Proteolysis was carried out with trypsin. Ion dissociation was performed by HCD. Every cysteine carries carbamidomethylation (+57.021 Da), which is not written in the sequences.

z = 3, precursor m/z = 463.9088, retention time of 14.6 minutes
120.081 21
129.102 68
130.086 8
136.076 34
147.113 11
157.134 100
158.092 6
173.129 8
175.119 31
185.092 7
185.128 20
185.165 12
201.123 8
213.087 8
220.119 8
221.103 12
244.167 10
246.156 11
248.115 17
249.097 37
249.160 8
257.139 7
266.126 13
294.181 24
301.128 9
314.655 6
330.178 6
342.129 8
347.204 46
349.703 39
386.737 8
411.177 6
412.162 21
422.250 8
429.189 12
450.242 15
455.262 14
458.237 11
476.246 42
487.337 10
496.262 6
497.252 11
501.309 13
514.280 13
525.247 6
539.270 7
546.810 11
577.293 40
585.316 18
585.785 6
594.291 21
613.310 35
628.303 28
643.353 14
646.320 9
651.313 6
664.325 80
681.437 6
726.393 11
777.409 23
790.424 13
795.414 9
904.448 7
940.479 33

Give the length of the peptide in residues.
Peptide length = 12 residues.

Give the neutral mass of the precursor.
1388.705 Da [(m/z − 1.00728) × 3].

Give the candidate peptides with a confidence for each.
AIQHYISTETAR
Confidence: secure

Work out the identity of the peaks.
136.076: imm(Y), 157.134: a2, 158.092: y1-NH3, 173.129: IS-CO internal, 175.119: y1, 185.128: b2, 201.123: IS internal, 246.156: y2, 266.126: QH internal, 301.128: HY internal, 330.178: y3-NH3, 347.204: y3, 422.250: a4, 429.189: QHY internal, 450.242: b4, 458.237: precursor-NH3+++, 476.246: y4, 539.270: y9++, 577.293: y5, 585.316: a5, 594.291: y10-H2O++, 613.310: b5, 646.320: y6-H2O, 664.325: y6, 726.393: b6, 777.409: y7, 795.414: b7-H2O, 940.479: y8

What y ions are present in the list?
y1, y2, y3, y4, y5, y6, y7, y8 and y9.

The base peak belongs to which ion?
m/z 157.134, ion a2, the first 2 residues (AI), charge 1+, minus CO.

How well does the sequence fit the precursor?
Calculated m/z: 463.9089; error: -0.2 ppm.

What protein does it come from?
protein-tyrosine-phosphatase (PTPN11, A0A2B4SC62), residues 501 to 512.